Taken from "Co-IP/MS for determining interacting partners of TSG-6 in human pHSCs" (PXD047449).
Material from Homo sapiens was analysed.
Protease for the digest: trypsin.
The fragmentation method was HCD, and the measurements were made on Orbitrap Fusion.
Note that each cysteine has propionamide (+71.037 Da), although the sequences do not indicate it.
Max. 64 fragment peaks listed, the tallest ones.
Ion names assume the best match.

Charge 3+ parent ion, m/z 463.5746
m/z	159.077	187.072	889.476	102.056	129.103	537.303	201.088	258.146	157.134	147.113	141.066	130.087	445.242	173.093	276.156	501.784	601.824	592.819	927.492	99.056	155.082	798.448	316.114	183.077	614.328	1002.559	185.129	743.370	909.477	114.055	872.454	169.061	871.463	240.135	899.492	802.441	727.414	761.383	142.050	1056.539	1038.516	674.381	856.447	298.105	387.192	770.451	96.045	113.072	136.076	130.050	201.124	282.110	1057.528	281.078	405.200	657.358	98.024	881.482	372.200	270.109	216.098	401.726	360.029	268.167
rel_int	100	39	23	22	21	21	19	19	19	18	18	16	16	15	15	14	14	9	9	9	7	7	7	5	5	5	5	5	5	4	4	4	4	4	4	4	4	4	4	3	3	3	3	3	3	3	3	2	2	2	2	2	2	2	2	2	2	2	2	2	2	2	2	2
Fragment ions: {"E immonium": 102.056, "y1-H2O": 129.103, "y1-NH3": 130.087, "y1": 147.113, "int(AL-CO)": 157.134, "a2": 159.077, "b2-H2O": 169.061, "int(AE-CO)": 173.093, "int(AE-H2O)": 183.077, "int(AL)": 185.129, "b2": 187.072, "int(AE)": 201.088, "int(LS)": 201.124, "int(SQ)": 216.098, "y2-H2O": 258.146, "y2": 276.156, "b3-H2O": 298.105, "b3": 316.114, "int(SQR)": 372.200, "y3-H2O": 387.192, "y6 2+": 401.726, "y3": 405.200, "y7 2+": 445.242, "y8 2+": 501.784, "y9 2+": 537.303, "y10-H2O 2+": 592.819, "y10 2+": 601.824, "y5-NH3": 657.358, "y5": 674.381, "y6": 802.441, "y7-H2O": 871.463, "y7-NH3": 872.454, "y7": 889.476, "y8": 1002.559}
Proposed peptides:
- DAEALSQRLEEK - near certain
Modifications: none | Formula: C57H97N17O23 | Share of listed intensity explained: 79% | Neutral mass: 1387.702 Da